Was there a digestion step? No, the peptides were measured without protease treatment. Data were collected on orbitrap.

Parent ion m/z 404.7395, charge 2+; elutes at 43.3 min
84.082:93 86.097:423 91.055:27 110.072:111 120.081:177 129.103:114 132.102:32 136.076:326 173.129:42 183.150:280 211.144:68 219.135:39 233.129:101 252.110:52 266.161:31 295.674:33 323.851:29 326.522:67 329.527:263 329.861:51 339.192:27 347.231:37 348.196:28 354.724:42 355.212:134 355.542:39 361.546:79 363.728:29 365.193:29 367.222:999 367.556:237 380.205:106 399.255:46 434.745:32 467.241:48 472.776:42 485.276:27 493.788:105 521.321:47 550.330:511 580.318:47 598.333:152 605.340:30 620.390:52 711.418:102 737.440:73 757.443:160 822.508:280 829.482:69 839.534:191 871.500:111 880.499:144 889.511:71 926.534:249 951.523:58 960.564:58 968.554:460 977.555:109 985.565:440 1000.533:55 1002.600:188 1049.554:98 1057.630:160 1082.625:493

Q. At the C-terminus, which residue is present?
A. The residue is leucine or isoleucine (L/I).

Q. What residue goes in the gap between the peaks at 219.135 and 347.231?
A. Observed 128.096, residue mass 128.095, matched to lysine (K).

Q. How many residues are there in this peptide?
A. 8 amino acid residues.

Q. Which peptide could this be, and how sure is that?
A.
- PLGGHKSL [fairly confident, 95%]

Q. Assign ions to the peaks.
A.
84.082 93 K-NH3 immonium
86.097 423 L/I immonium
91.055 27 n/a
110.072 111 H immonium
120.081 177 n/a
129.103 114 n/a
132.102 32 y1
136.076 326 n/a
173.129 42 n/a
183.150 280 a2
211.144 68 b2
219.135 39 y2
233.129 101 n/a
252.110 52 n/a
266.161 31 n/a
295.674 33 b6++
323.851 29 n/a
326.522 67 n/a
329.527 263 n/a
329.861 51 n/a
339.192 27 b7++
347.231 37 y3
348.196 28 n/a
354.724 42 n/a
355.212 134 n/a
355.542 39 n/a
361.546 79 n/a
363.728 29 n/a
365.193 29 n/a
367.222 999 n/a
367.556 237 n/a
380.205 106 n/a
399.255 46 n/a
434.745 32 n/a
467.241 48 n/a
472.776 42 n/a
485.276 27 n/a
493.788 105 n/a
521.321 47 n/a
550.330 511 n/a
580.318 47 y6-H2O
598.333 152 y6
605.340 30 n/a
620.390 52 n/a
711.418 102 y7
737.440 73 n/a
757.443 160 n/a
822.508 280 n/a
829.482 69 n/a
839.534 191 n/a
871.500 111 n/a
880.499 144 n/a
889.511 71 n/a
926.534 249 n/a
951.523 58 n/a
960.564 58 n/a
968.554 460 n/a
977.555 109 n/a
985.565 440 n/a
1000.533 55 n/a
1002.600 188 n/a
1049.554 98 n/a
1057.630 160 n/a
1082.625 493 n/a

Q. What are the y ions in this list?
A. y1, y2, y3, y6 and y7.

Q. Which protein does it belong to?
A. Formin-1 (FMN1, Q68DA7), residues 463 to 470.

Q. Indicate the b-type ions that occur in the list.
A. b2, b6 and b7.